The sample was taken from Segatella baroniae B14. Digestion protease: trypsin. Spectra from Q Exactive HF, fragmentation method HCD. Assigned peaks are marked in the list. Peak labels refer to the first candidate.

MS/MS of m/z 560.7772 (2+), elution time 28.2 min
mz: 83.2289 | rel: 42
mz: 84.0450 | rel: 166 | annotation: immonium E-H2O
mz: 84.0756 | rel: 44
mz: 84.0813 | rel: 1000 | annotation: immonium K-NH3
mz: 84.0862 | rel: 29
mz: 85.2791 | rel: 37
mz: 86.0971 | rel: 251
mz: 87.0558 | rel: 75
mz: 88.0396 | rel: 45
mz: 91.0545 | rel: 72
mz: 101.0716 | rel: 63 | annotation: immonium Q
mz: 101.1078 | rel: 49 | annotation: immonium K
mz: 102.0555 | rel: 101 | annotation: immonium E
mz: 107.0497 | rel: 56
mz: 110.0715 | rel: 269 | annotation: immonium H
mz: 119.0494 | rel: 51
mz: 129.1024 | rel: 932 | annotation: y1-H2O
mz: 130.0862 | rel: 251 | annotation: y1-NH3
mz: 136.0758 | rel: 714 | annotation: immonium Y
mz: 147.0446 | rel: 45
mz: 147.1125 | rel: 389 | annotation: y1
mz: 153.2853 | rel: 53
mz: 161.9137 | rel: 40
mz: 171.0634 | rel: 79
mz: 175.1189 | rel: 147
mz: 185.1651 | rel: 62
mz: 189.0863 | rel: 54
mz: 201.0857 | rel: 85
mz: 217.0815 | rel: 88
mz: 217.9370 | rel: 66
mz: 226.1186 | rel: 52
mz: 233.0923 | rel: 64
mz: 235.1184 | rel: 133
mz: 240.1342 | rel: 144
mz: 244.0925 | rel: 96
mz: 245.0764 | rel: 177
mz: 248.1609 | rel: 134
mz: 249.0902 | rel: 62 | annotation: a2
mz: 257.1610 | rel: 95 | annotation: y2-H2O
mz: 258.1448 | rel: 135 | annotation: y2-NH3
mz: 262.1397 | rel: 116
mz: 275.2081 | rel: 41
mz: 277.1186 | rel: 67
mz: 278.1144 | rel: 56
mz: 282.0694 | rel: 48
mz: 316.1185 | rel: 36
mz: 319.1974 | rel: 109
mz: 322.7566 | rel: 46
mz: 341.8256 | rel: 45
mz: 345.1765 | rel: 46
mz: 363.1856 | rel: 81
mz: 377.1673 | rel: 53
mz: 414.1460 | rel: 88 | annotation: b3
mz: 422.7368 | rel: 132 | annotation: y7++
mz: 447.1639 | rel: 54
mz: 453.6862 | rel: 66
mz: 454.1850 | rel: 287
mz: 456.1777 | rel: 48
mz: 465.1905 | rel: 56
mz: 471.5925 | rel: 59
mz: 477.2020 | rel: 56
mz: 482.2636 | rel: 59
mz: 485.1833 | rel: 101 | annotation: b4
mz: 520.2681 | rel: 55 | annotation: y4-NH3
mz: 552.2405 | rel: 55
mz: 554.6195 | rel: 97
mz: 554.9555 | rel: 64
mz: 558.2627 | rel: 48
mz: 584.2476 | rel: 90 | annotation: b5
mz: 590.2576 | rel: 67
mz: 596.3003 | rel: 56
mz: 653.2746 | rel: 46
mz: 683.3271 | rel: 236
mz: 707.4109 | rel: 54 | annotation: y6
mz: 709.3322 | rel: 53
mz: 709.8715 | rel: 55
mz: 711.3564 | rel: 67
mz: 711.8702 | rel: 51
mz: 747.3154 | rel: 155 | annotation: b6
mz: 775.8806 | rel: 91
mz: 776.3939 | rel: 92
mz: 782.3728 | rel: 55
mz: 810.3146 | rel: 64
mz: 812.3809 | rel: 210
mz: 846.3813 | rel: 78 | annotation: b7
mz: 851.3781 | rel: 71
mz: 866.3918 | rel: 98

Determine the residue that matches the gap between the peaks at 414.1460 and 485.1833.
Between the peaks lies a gap of 71.0373, matching alanine (A), for which the residue mass is 71.0371.

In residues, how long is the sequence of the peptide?
A total of 9 residues.

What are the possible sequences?
- M(ox)EHAVYVQK (99%)

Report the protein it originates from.
Small ribosomal subunit protein bS21 (rpsU, D8DU28), residues 49 to 57.

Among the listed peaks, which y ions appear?
y1, y6 and y7.

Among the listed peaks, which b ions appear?
b3, b4, b5, b6 and b7.